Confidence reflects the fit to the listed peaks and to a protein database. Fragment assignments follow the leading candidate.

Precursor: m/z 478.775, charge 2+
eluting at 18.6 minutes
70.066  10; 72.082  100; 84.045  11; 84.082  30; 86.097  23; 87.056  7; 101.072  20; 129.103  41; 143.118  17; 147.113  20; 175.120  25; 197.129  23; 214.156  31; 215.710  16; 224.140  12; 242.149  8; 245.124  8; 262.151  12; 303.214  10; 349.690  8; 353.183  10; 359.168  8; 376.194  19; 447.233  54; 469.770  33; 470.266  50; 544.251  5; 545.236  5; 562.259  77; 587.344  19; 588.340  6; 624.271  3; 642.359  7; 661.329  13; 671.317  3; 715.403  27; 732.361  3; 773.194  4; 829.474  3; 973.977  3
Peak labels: y1 +K = 147.113, y2 +R = 303.214, y4 +FH = 587.344, y5 +Q = 715.403, b2 +QI = 242.149, y1-H2O = 129.103, y5-NH3^2 = 349.690, b2-H2O = 224.140, b3-NH3 = 353.183, a1 = 101.072, a2 = 214.156, precursor-H2O^2 = 469.770, precursor-NH3^2 = 470.266, imm Q-NH3 = 84.045, imm K-NH3 = 84.082, imm L/I = 86.097
Possible identities:
1. QIQFHRK, 90%
Modified residues: none
Chemical formula: C43H69N15O10
Cleavages seen: 4 of 6
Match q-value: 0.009
Protein's organism: Plasmodium falciparum
Observed mass: 955.535 Da
Order taken from the database: Q1-I2, F4-H5

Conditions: Source species: Plasmodium falciparum 3D7. Recorded for this sample: strain: 3D7. Proteins were digested with trypsin. Instrument: Q Exactive HF-X, HCD.